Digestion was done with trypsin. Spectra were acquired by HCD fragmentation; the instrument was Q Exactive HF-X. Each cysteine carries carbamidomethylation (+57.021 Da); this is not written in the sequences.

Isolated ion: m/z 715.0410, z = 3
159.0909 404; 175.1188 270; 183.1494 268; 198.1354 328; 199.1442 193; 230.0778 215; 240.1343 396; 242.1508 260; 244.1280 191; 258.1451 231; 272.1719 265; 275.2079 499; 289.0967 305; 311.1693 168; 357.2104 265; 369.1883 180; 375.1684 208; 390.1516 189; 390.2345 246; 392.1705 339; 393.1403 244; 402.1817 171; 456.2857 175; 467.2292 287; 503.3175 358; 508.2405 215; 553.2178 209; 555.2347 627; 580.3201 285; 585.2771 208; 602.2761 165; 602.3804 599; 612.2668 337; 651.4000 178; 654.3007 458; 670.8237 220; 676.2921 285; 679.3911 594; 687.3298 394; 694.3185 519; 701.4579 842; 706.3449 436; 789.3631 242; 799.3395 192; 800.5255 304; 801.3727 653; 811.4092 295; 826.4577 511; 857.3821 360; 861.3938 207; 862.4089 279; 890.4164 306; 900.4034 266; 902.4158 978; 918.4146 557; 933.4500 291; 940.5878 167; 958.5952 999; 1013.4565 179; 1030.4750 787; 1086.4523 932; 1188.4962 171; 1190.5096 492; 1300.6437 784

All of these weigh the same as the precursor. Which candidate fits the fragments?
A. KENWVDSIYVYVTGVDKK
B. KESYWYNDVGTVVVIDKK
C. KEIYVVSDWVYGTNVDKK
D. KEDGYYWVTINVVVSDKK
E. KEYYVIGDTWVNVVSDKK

Answer B: KESYWYNDVGTVVVIDKK.

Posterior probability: 99%
Peak identities: 159.0909 (imm W), 240.1343 (b2-H2O), 258.1451 (b2), 275.2079 (y2), 357.2104 (internal-IDK), 390.2345 (y3), 393.1403 (internal-YND), 503.3175 (y4), 508.2405 (b4), 694.3185 (b5), 701.4579 (y6), 800.5255 (y7), 857.3821 (b6), 940.5878 (y9-H2O), 958.5952 (y9), 1086.4523 (b8)